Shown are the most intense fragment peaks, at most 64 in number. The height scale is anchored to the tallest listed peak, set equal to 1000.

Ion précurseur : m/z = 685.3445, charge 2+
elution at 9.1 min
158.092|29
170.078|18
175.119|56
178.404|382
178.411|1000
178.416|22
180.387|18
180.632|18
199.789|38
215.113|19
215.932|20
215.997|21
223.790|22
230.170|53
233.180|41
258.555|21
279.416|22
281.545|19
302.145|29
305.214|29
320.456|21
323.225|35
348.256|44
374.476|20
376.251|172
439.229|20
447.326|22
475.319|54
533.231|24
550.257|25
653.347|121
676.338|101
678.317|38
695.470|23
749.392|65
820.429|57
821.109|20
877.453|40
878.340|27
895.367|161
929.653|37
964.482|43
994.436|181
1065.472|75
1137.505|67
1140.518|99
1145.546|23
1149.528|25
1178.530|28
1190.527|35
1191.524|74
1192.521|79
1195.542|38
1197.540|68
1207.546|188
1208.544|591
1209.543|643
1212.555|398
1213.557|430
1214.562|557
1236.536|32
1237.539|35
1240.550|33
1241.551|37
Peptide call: (tmtpro)-AVGC(cam)GAGSSSGR - secure, 99%
Molecular formula: C47[13C]7H93N17[15N]2O20S | Error: +0.3 ppm | Organism: Homo sapiens | Observed mass: 1368.674 Da
Annotated peaks: 994.436 -> y11, 376.251 -> b1, 895.367 -> y10, 676.338 -> precursor-H2O(2+), 749.392 -> b5, 820.429 -> b6, 175.119 -> y1, 475.319 -> b2, 348.256 -> a1, 964.482 -> b8, 877.453 -> b7, 678.317 -> y8, 305.214 -> whole tag, 158.092 -> y1-NH3, 302.145 -> y3-NH3, 878.340 -> y10-NH3, 550.257 -> y6, 533.231 -> y6-NH3, 447.326 -> a2, 215.113 -> y2-NH3

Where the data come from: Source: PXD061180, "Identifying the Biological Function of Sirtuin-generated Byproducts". The sample derives from Homo sapiens. Digestion enzyme: trypsin. The spectra come from Orbitrap Fusion Lumos, and fragmentation was by HCD.